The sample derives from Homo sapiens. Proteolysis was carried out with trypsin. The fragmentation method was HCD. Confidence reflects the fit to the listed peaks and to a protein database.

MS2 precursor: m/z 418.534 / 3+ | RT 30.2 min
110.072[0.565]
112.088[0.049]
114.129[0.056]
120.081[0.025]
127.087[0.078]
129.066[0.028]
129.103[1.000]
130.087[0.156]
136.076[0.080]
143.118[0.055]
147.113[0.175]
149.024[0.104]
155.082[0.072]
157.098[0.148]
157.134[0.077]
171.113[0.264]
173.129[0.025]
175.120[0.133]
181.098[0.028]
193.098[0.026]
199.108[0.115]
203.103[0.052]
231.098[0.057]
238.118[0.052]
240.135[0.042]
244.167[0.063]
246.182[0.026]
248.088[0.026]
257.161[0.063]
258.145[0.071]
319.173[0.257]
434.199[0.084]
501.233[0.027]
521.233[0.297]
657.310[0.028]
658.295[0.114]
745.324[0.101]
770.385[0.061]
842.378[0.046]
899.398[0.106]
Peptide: GVPTGPSHSDSGR 0.98
PTMs: none
Molecular formula: C50H80N18O20
Monoisotopic mass: 1252.5796 Da
Intensity explained: 72%
Protein: Leucine zipper putative tumor suppressor 2 (LZTS2, Q9BRK4)
Taxon: Homo sapiens
Residues whose order the peaks leave open: G1-V2, P3-T4, S11-G12
Peak identities:
110.072[0.565] immonium H
112.088[0.049] immonium R-17
114.129[0.056] unassigned
120.081[0.025] unassigned
127.087[0.078] int GP-28
129.066[0.028] unassigned
129.103[1.000] a2
130.087[0.156] unassigned
136.076[0.080] unassigned
143.118[0.055] unassigned
147.113[0.175] unassigned
149.024[0.104] unassigned
155.082[0.072] int GP
157.098[0.148] b2
157.134[0.077] unassigned
171.113[0.264] int PT-28
173.129[0.025] unassigned
175.120[0.133] y1
181.098[0.028] int PT-18
193.098[0.026] unassigned
199.108[0.115] int PT
203.103[0.052] unassigned
231.098[0.057] unassigned
238.118[0.052] unassigned
240.135[0.042] unassigned
244.167[0.063] unassigned
246.182[0.026] unassigned
248.088[0.026] unassigned
257.161[0.063] unassigned
258.145[0.071] unassigned
319.173[0.257] y3
434.199[0.084] y4
501.233[0.027] unassigned
521.233[0.297] y5
657.310[0.028] unassigned
658.295[0.114] y6
745.324[0.101] y7
770.385[0.061] unassigned
842.378[0.046] y8
899.398[0.106] y9